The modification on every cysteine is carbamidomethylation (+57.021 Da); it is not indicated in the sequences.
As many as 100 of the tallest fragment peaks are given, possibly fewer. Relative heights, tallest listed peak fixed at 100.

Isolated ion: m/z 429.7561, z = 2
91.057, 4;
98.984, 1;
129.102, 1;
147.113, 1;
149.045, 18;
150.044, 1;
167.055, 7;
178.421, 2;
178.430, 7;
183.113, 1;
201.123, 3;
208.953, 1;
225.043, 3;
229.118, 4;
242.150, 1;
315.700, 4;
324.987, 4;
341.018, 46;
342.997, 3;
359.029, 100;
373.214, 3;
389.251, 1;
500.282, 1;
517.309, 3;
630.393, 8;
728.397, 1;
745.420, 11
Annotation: y(1) = 147.11 | y(3) = 389.25 | y(4) = 517.31 | y(5) = 630.39 | y(5)²⁺ = 315.70 | y(6) = 745.42 | y(6)²⁺ = 373.21 | b(2) = 229.12 | y(1)-H2O = 129.10 | y(4)-NH3 = 500.28 | y(6)-NH3 = 728.40 | a(2) = 201.12
Best hit: LDIQNKK [99%]
Modifications: none
Formula: C37H67N11O12
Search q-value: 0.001
Neutral mass: 857.498 Da
Termini: one end was not made by the enzyme
Residues the ladder does not order: N5-K6

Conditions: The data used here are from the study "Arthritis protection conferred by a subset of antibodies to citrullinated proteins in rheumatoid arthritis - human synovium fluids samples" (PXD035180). The sample under study is from Homo sapiens. Recorded for this sample: material: synovial fluid, immunoprecipitated; clinical group: rheumatoid arthritis. Proteolysis was carried out with trypsin. Precursors were fragmented using HCD; instrument: Orbitrap Fusion Lumos.